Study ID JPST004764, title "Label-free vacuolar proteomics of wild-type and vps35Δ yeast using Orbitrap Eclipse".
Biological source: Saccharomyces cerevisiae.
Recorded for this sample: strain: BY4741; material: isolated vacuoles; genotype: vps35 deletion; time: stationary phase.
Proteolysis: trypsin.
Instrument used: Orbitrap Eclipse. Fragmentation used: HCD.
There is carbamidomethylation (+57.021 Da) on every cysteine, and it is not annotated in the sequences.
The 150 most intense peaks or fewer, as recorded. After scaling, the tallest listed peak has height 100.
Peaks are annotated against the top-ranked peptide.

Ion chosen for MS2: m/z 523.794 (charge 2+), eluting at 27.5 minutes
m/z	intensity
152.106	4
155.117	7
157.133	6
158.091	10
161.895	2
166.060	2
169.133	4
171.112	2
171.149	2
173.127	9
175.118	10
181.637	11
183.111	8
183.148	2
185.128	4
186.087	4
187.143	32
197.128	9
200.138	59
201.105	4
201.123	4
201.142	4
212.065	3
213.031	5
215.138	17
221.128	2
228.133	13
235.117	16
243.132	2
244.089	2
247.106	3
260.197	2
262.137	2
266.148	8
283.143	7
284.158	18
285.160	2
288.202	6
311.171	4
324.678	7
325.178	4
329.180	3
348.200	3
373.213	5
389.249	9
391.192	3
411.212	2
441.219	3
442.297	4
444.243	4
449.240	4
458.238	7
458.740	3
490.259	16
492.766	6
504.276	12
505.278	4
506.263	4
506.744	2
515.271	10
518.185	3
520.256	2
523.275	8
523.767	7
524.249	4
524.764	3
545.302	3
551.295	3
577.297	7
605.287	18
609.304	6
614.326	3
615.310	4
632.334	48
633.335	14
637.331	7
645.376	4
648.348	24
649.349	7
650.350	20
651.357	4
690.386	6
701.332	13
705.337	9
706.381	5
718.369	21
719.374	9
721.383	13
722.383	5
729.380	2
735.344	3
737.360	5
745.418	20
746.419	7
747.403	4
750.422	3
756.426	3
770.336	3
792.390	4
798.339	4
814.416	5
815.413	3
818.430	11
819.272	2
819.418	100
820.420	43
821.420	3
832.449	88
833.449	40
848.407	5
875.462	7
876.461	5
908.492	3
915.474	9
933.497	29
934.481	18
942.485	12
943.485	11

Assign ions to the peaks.
175.118 y1 +R, 288.202 y2 +L, 389.249 y3 +T, 504.276 y4 +D, 632.334 y5 +Q, 745.418 y6 +I, 373.213 y6²⁺, 832.449 y7 +S, 933.497 y8 +T, 215.138 b2 +LT, 158.091 y1-NH3, 614.326 y5-H2O, 615.310 y5-NH3, 197.128 b2-H2O, 284.158 b3-H2O, 187.143 a2, 311.171 internal SIQ-H2O, 329.180 internal SIQ, 285.160 b3-H2O+i, 505.278 y4+i, 633.335 y5+i, 746.419 y6+i, 833.449 y7+i

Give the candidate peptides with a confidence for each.
LTSIQDTLR
Probability correct: 99%

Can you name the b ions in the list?
b2.

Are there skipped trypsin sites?
Count: 0.

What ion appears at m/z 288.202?
m/z 288.202 represents y2, namely the last 2 residues (LR), charge 1+.

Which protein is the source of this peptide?
Mediator of RNA polymerase II transcription subunit 7 (MED7, Q08278), residues 203 to 211.